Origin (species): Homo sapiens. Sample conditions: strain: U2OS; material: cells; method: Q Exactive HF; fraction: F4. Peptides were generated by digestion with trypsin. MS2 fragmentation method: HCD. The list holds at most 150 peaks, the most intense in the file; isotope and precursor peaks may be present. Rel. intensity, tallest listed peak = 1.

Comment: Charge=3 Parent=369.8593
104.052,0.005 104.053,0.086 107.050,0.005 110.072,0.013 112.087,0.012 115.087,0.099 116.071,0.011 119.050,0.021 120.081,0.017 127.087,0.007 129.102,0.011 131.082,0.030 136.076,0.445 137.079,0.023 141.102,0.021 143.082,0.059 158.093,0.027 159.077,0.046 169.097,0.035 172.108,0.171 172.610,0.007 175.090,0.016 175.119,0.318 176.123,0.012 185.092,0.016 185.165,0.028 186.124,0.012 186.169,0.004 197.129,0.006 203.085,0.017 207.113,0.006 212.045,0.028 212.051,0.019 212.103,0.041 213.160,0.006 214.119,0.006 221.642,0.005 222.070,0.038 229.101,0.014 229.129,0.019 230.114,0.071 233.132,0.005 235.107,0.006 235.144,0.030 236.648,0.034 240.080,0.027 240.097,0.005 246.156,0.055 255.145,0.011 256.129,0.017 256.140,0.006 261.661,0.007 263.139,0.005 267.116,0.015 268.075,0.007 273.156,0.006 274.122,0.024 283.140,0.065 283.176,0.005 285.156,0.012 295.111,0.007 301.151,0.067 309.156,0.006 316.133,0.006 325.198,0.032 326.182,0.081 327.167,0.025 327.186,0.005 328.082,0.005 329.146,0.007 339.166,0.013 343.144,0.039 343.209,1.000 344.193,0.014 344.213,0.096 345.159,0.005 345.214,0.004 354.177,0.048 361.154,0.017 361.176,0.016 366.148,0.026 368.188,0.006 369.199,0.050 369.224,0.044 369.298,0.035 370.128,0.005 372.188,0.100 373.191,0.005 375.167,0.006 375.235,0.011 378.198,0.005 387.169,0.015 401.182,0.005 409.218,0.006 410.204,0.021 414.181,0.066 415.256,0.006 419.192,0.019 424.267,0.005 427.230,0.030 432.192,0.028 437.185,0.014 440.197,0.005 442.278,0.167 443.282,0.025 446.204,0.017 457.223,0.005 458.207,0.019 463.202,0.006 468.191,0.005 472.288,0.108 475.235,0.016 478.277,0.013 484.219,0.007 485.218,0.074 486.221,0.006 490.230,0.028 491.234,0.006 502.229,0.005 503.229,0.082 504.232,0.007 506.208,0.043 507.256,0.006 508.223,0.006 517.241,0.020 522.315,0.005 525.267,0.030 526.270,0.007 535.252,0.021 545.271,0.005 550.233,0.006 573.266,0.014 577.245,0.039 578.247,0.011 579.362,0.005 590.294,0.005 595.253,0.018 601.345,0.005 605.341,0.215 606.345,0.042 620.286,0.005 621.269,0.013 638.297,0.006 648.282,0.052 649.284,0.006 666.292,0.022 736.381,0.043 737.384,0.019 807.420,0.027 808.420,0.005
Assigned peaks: 175.119 -> y1; 246.156 -> y2; 343.209 -> y3; 172.108 -> y3^2; 442.278 -> y4; 221.642 -> y4^2; 605.341 -> y5; 736.381 -> y6; 807.420 -> y7; 143.082 -> b2; 230.114 -> b3; 301.151 -> b4; 372.188 -> b5; 503.229 -> b6; 666.292 -> b7; 158.093 -> y1-NH3; 229.129 -> y2-NH3; 325.198 -> y3-H2O; 326.182 -> y3-NH3; 424.267 -> y4-H2O; 212.103 -> b3-H2O; 283.140 -> b4-H2O; 354.177 -> b5-H2O; 485.218 -> b6-H2O; 648.282 -> b7-H2O; 115.087 -> a2; 273.156 -> a4; 344.193 -> a5; 475.235 -> a6; 638.297 -> a7; 131.082 -> internal AS-CO; 141.102 -> internal PA-CO; 159.077 -> internal AS; 169.097 -> internal PA; 175.090 -> internal AM-CO; 197.129 -> internal VP; 203.085 -> internal AM; 235.144 -> internal YV-CO; 263.139 -> internal YV; 267.116 -> internal MY-CO; 274.122 -> internal AAM; 295.111 -> internal MY; 361.154 -> internal SAAM; 366.148 -> internal AMY; 437.185 -> internal AAMY; 491.234 -> internal MYVP; 104.053 -> imm M; 112.087 -> imm R-NH3; 136.076 -> imm Y; 137.079 -> imm Y M+1; 172.610 -> y3^2 M+1; 176.123 -> y1 M+1; 327.186 -> y3-NH3 M+1; 344.213 -> y3 M+1; 345.214 -> y3 M+2; 373.191 -> b5 M+1; 443.282 -> y4 M+1; 486.221 -> b6-H2O M+1; 504.232 -> b6 M+1; 606.345 -> y5 M+1; 649.284 -> b7-H2O M+1; 737.384 -> y6 M+1; 808.420 -> y7 M+1
Peptide candidates: {"AASAAMYVPAR": "99%"}
Formula: C48H78N14O14S; Calculated monoisotopic mass: 1106.5543 Da; Backbone bonds with an ion: 9 of 10; Protein's organism: Homo sapiens; Precursor neutral mass: 1106.556 Da; Order taken from the database: none